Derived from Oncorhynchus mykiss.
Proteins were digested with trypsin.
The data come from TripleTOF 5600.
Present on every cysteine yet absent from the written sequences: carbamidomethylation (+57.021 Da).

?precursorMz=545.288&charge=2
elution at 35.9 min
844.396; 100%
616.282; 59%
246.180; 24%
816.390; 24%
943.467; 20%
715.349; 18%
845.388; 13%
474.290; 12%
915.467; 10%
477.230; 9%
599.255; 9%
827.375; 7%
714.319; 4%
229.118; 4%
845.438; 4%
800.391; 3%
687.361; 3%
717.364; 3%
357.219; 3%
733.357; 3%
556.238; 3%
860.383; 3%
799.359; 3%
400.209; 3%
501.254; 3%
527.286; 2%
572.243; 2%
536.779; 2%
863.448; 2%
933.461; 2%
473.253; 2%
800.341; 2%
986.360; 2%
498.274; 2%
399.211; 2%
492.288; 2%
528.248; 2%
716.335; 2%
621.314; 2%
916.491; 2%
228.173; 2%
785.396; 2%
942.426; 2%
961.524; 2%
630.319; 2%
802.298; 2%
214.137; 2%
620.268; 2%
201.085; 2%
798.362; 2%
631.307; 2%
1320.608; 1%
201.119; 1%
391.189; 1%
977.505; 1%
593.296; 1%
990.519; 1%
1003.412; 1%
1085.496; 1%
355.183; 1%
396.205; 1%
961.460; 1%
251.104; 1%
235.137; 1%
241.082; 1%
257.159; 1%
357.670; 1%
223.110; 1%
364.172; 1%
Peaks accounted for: y2 +VK 246.18, y4 +VE 474.29, y8 933.46, b3 +RGW 400.21, b4 +T 501.25, b5 +D 616.28, b6 +V 715.35, b7 +E 844.40, b8 +V 943.47, b5-NH3 599.26, a8 915.47, int. VE 229.12
Match: RGWTDVEVK [0.99]
Mods: none
Calculated monoisotopic mass: 1088.5615 Da
Intensity explained: 63%
Cleavages seen: 7 of 8
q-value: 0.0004
Precursor neutral mass: 1088.561 Da
Order not fixed by the main ion series: G2-W3